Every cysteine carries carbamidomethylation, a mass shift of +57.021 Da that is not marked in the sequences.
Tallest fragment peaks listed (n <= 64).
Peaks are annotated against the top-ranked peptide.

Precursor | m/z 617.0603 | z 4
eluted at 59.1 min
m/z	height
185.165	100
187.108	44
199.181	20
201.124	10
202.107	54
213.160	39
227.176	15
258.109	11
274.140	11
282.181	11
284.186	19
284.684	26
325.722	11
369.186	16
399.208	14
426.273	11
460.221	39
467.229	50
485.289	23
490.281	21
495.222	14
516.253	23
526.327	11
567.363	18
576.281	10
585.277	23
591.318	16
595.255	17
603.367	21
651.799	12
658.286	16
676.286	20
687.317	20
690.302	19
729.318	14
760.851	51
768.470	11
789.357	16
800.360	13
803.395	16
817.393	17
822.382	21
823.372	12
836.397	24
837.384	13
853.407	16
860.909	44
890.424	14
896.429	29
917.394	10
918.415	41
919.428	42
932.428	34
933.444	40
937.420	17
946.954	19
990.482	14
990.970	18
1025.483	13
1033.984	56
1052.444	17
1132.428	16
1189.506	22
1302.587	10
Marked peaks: 185.165 = a(2); 213.160 = b(2); 274.140 = internal-SVS; 282.181 = b(3)-H2O; 495.222 = y(4); 595.255 = y(10)++; 651.799 = y(11)++; 658.286 = y(5); 687.317 = y(12)++; 729.318 = y(6); 760.851 = y(13)++; 800.360 = y(7); 817.393 = y(14)++; 860.909 = y(15)++; 896.429 = y(16)++; 937.420 = y(8); 946.954 = y(17)++; 1033.984 = y(19)++; 1052.444 = y(9); 1189.506 = y(10); 1302.587 = y(11)
Plausible peptides: {"IVSVSSTASLFALHDHAAYCTSK": 0.99}
Mass error: +2.6 ppm
Explained intensity: 37%
Protein: Short-chain dehydrogenase (Esi_0089_0063, D7G8H3)
Protein positions: 158-180
Taxon: Ectocarpus siliculosus
Order taken from the database: I1-V2, S3-V4, C20-K23

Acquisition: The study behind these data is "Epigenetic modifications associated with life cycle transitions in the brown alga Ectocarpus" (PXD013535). The analysed material came from Ectocarpus siliculosus. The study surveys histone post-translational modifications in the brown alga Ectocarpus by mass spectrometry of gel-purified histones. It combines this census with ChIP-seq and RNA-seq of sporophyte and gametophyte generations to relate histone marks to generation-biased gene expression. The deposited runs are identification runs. Experimental condition: strain: Ec32; material: histones from isolated nuclei; extract: acid-extracted histones, SDS-PAGE gel band, protease digest. The sample was digested using trypsin. Mass spectrometer Q Exactive HF-X, fragmentation HCD.